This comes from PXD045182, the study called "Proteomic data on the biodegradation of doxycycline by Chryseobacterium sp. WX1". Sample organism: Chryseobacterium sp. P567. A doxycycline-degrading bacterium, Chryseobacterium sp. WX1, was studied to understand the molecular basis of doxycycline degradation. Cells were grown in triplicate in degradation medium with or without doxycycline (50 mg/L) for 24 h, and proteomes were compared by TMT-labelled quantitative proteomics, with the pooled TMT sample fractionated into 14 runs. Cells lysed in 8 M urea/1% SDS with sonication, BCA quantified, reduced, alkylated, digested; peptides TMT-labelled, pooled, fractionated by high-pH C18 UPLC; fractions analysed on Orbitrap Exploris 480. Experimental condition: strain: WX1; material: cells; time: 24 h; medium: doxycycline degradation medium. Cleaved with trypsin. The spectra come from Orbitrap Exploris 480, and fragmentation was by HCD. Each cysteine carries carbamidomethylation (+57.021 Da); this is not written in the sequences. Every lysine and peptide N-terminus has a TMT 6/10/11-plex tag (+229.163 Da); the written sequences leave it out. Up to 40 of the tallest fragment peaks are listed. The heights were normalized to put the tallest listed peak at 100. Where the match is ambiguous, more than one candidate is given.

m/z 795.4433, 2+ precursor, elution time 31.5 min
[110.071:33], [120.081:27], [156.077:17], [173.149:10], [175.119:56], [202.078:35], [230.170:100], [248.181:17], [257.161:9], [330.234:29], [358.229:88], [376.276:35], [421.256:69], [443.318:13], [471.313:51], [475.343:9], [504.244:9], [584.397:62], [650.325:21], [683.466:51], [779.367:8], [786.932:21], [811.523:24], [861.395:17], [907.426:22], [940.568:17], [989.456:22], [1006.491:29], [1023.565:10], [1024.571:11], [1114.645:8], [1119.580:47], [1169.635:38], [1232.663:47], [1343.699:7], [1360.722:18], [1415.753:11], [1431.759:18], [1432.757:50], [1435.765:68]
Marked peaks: 120.081 Imm-F, 175.119 y1, 230.170 whole tag, 257.161 y2-NH3, 330.234 a1, 358.229 b1, 421.256 y3, 443.318 a2, 471.313 b2, 584.397 b3, 650.325 y5, 683.466 b4, 779.367 y6, 786.932 precursor-NH3^2, 811.523 b5, 907.426 y7, 940.568 b6, 1006.491 y8, 1119.580 y9, 1169.635 b8, 1232.663 y10
Peptide: QILVQENDFVR
Match probability: 0.99
Chemical formula: C68[13C]4H117N18[15N]O21
Bond coverage: 8 of 10
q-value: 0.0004
Precursor neutral mass: 1588.872 Da
Residues whose order the peaks leave open: N7-D8, F9-V10